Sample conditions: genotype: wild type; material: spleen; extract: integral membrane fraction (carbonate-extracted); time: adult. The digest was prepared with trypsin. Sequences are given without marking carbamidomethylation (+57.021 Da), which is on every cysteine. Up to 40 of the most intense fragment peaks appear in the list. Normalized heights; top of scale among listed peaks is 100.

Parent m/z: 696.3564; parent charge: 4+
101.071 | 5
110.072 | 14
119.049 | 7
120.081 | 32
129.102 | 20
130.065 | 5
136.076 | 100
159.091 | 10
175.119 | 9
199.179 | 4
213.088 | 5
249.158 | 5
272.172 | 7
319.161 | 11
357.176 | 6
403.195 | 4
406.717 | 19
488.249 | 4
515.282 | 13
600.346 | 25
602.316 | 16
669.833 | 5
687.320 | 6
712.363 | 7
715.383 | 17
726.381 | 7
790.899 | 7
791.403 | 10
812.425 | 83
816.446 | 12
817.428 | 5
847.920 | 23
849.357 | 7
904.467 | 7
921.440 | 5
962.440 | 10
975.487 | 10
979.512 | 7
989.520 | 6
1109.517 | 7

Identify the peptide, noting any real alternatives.
  KLQCKPFSWYLENIYPDSQIPR, 0.99

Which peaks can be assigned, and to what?
imm Q 101.071, imm F 120.081, imm Y 136.076, imm W 159.091, y1 175.119, internal-PD 213.088, y2 272.172, internal-LEN 357.176, y7^2 406.717, y8^2 488.249, y5 600.346, b10^2 669.833, y6 715.383, b11^2 726.381, b12^2 790.899, b12^2+i 791.403, y7 812.425, b13^2 847.920, b14^2 904.467, y8 975.487, b8 989.520

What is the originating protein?
Polypeptide N-acetylgalactosaminyltransferase 1 (Galnt1, O08912), residues 405 to 426.

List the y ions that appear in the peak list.
y1, y2, y5, y6, y7 and y8.